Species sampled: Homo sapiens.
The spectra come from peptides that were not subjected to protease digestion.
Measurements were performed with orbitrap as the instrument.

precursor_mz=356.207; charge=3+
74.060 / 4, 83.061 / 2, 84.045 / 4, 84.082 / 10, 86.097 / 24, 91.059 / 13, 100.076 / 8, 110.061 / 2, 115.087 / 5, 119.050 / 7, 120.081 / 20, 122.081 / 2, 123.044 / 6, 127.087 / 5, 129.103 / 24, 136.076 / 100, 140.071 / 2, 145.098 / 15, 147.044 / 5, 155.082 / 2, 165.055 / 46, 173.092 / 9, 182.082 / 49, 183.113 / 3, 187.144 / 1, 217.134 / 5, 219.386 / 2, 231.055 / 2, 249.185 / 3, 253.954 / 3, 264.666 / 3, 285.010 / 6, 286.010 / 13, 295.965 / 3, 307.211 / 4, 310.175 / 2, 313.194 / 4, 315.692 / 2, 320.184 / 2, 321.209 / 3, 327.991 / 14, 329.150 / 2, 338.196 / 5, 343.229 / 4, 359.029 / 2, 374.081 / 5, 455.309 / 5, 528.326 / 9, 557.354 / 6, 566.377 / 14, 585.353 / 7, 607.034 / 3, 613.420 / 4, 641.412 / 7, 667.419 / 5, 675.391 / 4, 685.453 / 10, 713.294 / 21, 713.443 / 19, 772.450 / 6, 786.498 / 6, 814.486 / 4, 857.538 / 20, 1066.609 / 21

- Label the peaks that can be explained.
  74.06 imm T | 84.08 imm K-NH3 | 86.10 imm L/I | 120.08 imm F | 136.08 imm Y | 145.10 a2 | 155.08 b2-H2O | 173.09 b2 | 182.08 y1 | 264.67 b5++ | 321.21 b6++ | 329.15 y2 | 528.33 b5 | 613.42 a6 | 641.41 b6 | 1066.61 precursor

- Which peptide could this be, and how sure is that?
  ATKARIPFY
Conf.: confident, 99%
Runners-up: none close

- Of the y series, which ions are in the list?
  y1 and y2.

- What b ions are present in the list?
  b2, b5 and b6.

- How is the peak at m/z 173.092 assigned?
  m/z 173.092 is assigned as b2, that is, the first 2 residues (AT), charge 1+.

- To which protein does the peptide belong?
  Signal recognition particle subunit SRP54 (SRP54, P61011), residues 152 to 160.